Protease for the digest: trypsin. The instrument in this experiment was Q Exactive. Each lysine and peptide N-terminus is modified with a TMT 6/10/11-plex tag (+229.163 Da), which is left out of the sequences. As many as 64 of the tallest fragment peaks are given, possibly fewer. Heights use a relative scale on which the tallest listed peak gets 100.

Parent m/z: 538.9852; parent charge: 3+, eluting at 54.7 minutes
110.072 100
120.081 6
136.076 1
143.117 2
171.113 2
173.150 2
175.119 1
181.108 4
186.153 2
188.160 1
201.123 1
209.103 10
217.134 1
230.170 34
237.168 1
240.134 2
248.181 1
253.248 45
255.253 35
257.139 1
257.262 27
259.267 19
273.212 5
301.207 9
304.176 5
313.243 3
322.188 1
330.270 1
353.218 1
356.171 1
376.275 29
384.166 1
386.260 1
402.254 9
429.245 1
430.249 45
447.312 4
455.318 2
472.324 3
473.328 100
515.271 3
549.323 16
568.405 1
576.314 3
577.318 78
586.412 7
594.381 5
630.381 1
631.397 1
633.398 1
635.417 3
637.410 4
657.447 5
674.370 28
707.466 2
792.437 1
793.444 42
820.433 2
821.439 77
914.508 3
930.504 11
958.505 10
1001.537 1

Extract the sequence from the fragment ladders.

Precursor m/z = 538.9852, charge = 3+, neutral mass = 1613.934 Da.

Beginning at water plus a proton (19.018), read the y ions from the C-terminus:
y1 376.275: +357.257 = K(+229.16)
y2 473.328: +97.053 = P
y3 586.412: +113.084 = L/I
y4 657.447: +71.035 = A
Delta (MH+ - last y): 957.49 = unidentified residues

b ions, from the N-terminus, starting at a proton (1.007):
b1 301.207: +300.200 = A with the terminal +229.16
b2 430.249: +129.042 = E
b3 577.318: +147.069 = F
b4 674.370: +97.052 = P
b5 821.439: +147.069 = F
b6 958.505: +137.066 = H

matched_peptide = AEFPFHAIPK; calculated_mass = 1613.934 Da. Caveat: nothing in these steps tells L from I.

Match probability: 0.99
What each peak is:
- 110.07: Imm-H
- 120.08: Imm-F
- 181.11: internal HA-CO
- 209.10: internal HA
- 230.17: intact tag
- 237.17: y2^2+
- 273.21: a1
- 301.21: b1
- 322.19: internal HAI
- 356.17: internal FHA
- 376.28: y1
- 402.25: a2
- 430.25: b2
- 455.32: y2-H2O
- 473.33: y2
- 515.27: b7^2+
- 549.32: a3
- 568.41: y3-H2O
- 577.32: b3
- 586.41: y3
- 657.45: y4
- 674.37: b4
- 793.44: a5
- 821.44: b5
- 930.50: a6
- 958.51: b6